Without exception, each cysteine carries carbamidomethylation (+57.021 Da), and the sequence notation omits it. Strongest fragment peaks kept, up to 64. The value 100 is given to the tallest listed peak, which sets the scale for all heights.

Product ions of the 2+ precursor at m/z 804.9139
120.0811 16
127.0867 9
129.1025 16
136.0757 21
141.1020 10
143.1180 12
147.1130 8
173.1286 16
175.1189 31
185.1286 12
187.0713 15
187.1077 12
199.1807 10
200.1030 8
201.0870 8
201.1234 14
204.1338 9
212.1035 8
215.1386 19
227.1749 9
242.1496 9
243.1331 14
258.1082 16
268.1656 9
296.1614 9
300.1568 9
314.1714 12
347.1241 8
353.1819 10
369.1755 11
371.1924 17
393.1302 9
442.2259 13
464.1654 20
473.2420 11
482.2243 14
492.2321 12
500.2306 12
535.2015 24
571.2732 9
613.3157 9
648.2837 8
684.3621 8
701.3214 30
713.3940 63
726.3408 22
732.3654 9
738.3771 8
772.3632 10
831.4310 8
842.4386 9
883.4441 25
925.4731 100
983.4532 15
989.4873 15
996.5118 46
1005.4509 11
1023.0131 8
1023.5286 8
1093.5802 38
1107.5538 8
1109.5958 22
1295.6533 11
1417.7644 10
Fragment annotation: 175.1189 y1 +R; 713.3940 y6; 925.4731 y8 +PD; 996.5118 y9 +A; 1109.5958 y10 +L; 1295.6533 y12 +GE; 243.1331 b2 +EL; 314.1714 b3 +A; 371.1924 b4 +G; 500.2306 b5 +E; 613.3157 b6 +L; 684.3621 b7 +A; 296.1614 b3-18; 353.1819 b4-18; 482.2243 b5-18; 215.1386 a2; 242.1496 internal-LAG; 258.1082 internal-AGE; 300.1568 internal-GEL
Likeliest peptide: ELAGELAPDPLNVDR [confident]
Modified residues: none; Formula: C69H113N19O25; Calculated mass: 1607.8155 Da; Error: -1.4 ppm; Intensity explained: 43%; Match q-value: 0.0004; Observed mass: 1607.813 Da; Residues whose order the peaks leave open: E1-L2, P8-D9, P10-D14

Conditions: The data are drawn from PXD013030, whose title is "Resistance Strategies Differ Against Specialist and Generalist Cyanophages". Experimental condition: organism: Synechococcus; treatment: cyanophage infection. Protein cleavage by trypsin. Acquired on Q Exactive with HCD.